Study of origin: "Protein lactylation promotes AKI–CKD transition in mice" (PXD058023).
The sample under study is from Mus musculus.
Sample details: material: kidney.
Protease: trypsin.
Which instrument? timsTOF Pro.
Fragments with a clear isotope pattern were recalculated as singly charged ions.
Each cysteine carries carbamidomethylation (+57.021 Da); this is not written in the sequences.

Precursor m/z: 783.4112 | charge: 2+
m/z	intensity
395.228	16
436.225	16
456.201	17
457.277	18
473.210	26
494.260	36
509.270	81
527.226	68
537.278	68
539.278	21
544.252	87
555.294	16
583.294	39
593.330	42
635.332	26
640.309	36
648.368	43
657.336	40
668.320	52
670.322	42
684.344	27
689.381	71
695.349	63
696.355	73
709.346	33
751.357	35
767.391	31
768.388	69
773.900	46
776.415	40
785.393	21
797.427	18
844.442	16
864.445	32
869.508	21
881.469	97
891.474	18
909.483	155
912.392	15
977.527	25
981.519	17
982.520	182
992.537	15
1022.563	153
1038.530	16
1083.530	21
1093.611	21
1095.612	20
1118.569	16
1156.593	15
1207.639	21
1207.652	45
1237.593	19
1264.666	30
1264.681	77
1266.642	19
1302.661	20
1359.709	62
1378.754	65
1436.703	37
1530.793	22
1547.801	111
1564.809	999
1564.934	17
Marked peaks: 395.228 y3, 473.210 b5, 509.270 y4, 527.226 b6-NH3, 544.252 b6, 640.309 b7-NH3, 657.336 b7, 689.381 y11(2+), 695.349 y5, 891.474 y6-H2O, 909.483 y6, 1022.563 y7, 1093.611 y8, 1207.652 y9, 1264.666 y10
First choice: GMLGNAIK(+86.04)WNFTK (0.90)
Modified residues: hydroxyisobutyrylation on K8; Formula: C72H112N18O19S; Calculated monoisotopic mass: 1564.8072 Da; Precursor mass error: +0.4 ppm; Intensity explained: 25%; Bond coverage: 9 of 12; Protein match: Phospholipid hydroperoxide glutathione peroxidase GPX4 (Gpx4, O70325)